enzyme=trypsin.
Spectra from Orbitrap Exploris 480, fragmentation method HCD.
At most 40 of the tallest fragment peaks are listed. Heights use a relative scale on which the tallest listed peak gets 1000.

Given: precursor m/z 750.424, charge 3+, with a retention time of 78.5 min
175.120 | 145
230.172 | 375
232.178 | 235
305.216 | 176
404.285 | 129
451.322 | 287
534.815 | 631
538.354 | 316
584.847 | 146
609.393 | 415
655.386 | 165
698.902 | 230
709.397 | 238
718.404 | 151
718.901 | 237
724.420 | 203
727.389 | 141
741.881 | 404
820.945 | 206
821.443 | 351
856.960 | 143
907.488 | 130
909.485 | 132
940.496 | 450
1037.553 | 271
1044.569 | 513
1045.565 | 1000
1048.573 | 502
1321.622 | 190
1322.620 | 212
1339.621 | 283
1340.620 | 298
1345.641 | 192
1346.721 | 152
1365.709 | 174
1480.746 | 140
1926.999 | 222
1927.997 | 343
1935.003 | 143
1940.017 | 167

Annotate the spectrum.
ion	m/z
intact tag	305.216
y1	451.322
b4^2	534.815
y2	538.354
y3	609.393
b6^2	655.386
b7^2	698.902
y4	724.420
b9^2	820.945
b9^2 13C	821.443
y6	940.496

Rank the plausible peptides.
- [TMTpro]-ESK[TMTpro]DQLSEDASK[TMTpro]	near certain, 99%

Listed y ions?
y1, y2, y3, y4 and y6.

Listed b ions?
b4, b6, b7 and b9.

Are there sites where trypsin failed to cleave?
Missed cleavages: 1; C-terminal to K3.

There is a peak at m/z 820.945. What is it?
The m/z 820.945 peak is b9^2, meaning the first 9 residues (ESKDQLSED), charge 2+.